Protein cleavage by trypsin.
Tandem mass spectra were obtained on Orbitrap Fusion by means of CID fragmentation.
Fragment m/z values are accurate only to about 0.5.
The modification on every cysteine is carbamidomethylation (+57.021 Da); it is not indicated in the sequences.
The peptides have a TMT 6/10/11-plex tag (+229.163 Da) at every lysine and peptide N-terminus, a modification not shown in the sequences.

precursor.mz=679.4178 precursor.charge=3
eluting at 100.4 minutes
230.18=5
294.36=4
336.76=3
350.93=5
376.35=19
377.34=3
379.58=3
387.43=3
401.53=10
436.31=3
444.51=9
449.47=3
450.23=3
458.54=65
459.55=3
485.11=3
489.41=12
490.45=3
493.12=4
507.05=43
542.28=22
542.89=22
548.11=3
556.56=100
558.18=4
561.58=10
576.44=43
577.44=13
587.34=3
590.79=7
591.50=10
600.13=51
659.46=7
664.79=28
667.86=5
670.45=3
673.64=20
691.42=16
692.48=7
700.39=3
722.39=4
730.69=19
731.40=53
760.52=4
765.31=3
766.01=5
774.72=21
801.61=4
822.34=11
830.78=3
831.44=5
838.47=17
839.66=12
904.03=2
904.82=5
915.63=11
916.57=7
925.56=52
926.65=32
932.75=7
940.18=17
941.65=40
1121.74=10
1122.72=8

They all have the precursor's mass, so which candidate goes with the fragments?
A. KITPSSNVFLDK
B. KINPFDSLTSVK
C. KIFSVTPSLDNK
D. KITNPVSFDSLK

D
Counting the matched b and y ions gives 10 for A, 7 for B, 8 for C and 23 for D.

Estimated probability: 0.99
Explained peaks:
376.35: y1
489.41: y2
576.44: y3
691.42: y4
838.47: y5
925.56: y6
1121.74: y8
561.58: y8 2+
587.34: b1
294.36: b1 2+
350.93: b2 2+
801.61: b3
401.53: b3 2+
915.63: b4
458.54: b4 2+
507.05: b5 2+
556.56: b6 2+
600.13: b7 2+
731.40: b9 2+
774.72: b10 2+
377.34: y1 isotope
490.45: y2 isotope
577.44: y3 isotope
692.48: y4 isotope
916.57: b4 isotope
926.65: y6 isotope
1122.72: y8 isotope